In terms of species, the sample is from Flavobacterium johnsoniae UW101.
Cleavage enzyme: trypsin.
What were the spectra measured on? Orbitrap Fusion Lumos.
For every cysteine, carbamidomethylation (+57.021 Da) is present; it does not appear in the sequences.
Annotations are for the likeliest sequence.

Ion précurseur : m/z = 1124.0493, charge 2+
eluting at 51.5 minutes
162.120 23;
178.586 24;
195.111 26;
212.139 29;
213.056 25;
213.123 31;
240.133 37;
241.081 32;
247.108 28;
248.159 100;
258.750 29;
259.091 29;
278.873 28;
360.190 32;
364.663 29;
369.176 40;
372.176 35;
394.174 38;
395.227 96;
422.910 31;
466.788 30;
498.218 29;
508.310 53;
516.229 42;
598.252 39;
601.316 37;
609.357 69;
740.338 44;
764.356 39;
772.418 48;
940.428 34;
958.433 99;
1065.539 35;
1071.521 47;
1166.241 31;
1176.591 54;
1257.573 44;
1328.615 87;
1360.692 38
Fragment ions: 240.133 is b2-H2O; 241.081 is EE-H2O internal; 248.159 is y2; 259.091 is EE internal; 369.176 is b3-H2O; 372.176 is EEI internal; 395.227 is y3; 498.218 is b4-H2O; 508.310 is y4; 516.229 is b4; 609.357 is y5; 740.338 is b6-H2O; 772.418 is y6; 940.428 is b8-H2O; 958.433 is b8; 1071.521 is b9; 1176.591 is y10; 1257.573 is b11; 1328.615 is b12
Proposed peptide: KEEEIEEALADAFYTIFTK (confidence 95%)
Calculated monoisotopic mass: 2246.0994 Da; Share of listed intensity explained: 62%; Bond coverage: 10 of 18; Source protein: ECF subfamily RNA polymerase sigma-24 subunit (Fjoh_5033, A5F9S9); Location: 27-45; Taxon: Flavobacterium johnsoniae; Neutral mass: 2246.084 Da; Order not shown by the fragments: K1-E4, I5-A8, A10-D11, T18-K19